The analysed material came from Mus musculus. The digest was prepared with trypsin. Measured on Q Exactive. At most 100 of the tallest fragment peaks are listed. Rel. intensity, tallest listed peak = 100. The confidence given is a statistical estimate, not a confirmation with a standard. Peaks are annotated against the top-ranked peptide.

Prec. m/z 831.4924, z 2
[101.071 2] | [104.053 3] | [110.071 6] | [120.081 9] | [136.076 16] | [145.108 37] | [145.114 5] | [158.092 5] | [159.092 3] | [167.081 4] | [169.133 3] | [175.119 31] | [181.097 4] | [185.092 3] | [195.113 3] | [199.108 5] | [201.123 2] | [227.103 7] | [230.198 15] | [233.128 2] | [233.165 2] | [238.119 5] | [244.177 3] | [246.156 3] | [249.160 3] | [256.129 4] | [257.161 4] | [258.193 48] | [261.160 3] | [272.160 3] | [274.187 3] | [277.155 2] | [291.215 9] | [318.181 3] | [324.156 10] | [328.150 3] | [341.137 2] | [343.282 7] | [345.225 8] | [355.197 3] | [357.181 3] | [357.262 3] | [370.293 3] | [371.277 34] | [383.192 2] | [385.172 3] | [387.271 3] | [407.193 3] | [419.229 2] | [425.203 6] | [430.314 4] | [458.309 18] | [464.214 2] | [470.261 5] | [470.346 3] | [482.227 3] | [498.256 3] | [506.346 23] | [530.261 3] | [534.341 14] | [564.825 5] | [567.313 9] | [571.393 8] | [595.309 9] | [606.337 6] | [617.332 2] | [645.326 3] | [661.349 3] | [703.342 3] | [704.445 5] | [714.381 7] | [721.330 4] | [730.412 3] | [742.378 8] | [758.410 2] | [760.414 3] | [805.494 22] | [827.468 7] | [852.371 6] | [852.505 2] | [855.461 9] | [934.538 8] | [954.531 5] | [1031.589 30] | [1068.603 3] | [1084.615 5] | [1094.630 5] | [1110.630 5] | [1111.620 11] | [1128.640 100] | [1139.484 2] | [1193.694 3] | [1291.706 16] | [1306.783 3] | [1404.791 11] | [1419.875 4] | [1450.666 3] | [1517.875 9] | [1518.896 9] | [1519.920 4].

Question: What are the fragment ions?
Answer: immonium F = 120.081, immonium Y = 136.076, whole tag = 145.108, y1-NH3 = 158.092, y1 = 175.119, int. PP = 195.113, int. PE-CO = 199.108, int. PE = 227.103, a1 = 230.198, int. LF-CO = 233.165, int. LY-CO = 249.160, y2-NH3 = 257.161, b1 = 258.193, int. LF = 261.160, int. TGL = 272.160, y2 = 274.187, int. LY = 277.155, int. GLF = 318.181, int. PPE = 324.156, int. PET = 328.150, a2 = 343.282, b2 = 371.277, int. PETG = 385.172, y3 = 387.271, int. TGLF = 419.229, int. PPET = 425.203, int. PPETG = 482.227, int. PETGL = 498.256, a3 = 506.346, b3 = 534.341, y10^2+ = 564.825, int. PPETGL = 595.309, int. PETGLF = 645.326, y6 = 704.445, y7 = 805.494, y8 = 934.538, y9 = 1031.589, b9-H2O = 1110.630, y10-NH3 = 1111.620, b9 = 1128.640, y11 = 1291.706, y12 = 1404.791

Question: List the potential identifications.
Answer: [+144.1021]-LLYPPETGLFLVR
Confidence: near certain

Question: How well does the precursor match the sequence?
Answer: The calculated value is m/z 831.4910, and the resulting error is +1.7 ppm.